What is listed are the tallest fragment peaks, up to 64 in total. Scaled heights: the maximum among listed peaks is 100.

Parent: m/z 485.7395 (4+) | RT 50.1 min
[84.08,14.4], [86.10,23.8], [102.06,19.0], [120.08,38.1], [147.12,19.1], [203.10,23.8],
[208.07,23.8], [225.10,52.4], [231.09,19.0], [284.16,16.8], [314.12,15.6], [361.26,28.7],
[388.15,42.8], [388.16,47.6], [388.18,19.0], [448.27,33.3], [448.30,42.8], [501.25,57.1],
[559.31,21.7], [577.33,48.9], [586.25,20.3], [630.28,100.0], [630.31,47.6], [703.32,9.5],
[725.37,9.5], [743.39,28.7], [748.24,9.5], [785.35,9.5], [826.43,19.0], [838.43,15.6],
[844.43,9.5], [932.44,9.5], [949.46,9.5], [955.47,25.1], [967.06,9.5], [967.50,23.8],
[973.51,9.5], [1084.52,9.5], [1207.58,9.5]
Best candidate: SHYIELTEENFESTIK (99%)
Modifications: none
Formula: C86H130N20O31
Theoretical neutral mass: 1938.9211 Da
Error: +4.0 ppm
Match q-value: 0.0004
From protein: Thioredoxin (trxA, P66928)
Species: Helicobacter pylori
Fragment matches: 84.08 (K-NH3 immonium) | 86.10 (L/I immonium) | 102.06 (E immonium) | 120.08 (F immonium) | 147.12 (y1) | 225.10 (b2) | 361.26 (y3) | 388.16 (b3) | 448.27 (y4) | 501.25 (b4) | 559.31 (y5-H2O) | 577.33 (y5) | 630.28 (b5) | 725.37 (b6-H2O) | 743.39 (b6) | 826.43 (b7-H2O) | 838.43 (y7) | 844.43 (b7) | 949.46 (y8-H2O) | 955.47 (b8-H2O) | 967.50 (y8) | 973.51 (b8) | 1084.52 (b9-H2O)

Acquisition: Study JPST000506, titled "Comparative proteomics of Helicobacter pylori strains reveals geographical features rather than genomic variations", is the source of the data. The sample: organism: Helicobacter pylori. The digestion used trypsin.